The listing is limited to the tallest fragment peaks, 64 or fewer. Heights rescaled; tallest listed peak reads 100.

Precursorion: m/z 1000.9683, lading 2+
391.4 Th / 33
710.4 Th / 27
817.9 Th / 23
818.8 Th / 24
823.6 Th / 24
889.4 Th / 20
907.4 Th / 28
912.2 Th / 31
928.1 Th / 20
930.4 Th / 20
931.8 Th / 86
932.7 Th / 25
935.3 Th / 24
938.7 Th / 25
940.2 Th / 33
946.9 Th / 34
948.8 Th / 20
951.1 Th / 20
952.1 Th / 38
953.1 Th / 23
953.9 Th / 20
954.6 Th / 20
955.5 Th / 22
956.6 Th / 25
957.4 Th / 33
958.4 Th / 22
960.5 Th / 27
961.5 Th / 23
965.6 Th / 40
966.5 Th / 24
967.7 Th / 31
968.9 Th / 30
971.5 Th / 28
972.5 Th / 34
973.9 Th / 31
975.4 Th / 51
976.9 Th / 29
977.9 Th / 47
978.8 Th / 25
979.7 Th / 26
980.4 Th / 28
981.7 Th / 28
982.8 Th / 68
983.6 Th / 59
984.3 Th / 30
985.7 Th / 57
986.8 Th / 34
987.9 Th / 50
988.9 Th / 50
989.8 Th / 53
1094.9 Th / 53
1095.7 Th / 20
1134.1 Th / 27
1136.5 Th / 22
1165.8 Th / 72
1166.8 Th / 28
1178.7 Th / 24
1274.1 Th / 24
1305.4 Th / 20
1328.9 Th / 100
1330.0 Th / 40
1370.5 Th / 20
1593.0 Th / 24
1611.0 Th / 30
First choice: TNNEDVYAVGDIATFPM[Oxidation]K
ID confidence: 90%
Chemical formula: C87H133N21O31S; Theoretical neutral mass: 1999.9197 Da; Precursor error: +1.2 ppm; Explained intensity: 26%; Backbone bonds with an ion: 7 of 17; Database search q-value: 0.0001; Protein match: monodehydroascorbate reductase (NADH) (SELMODRAFT_145962, D8RCP5); Organism: Selaginella moellendorffii; Measured neutral mass: 1999.922 Da; Stretches of unproven order: T1-V6, V9-G10, A13-F15, P16-K18
Fragment matches: y3 (391.4), y6 (710.4), y7 (823.6), y8 (938.7), y10 (1094.9), y11 (1165.8), y12 (1328.9), b8 (907.4), b11 (1178.7), b15 (1611.0), b8-H2O (889.4), b15-H2O (1593.0), y10 isotope (1095.7), y11 isotope (1166.8), y12 isotope (1330.0)

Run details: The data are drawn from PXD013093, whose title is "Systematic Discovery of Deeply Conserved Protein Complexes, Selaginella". Sample species: Selaginella moellendorffii. The digesting enzyme was trypsin. Spectra were acquired on Orbitrap Fusion Lumos. MS2 resolution: low (0.5 m/z tolerance).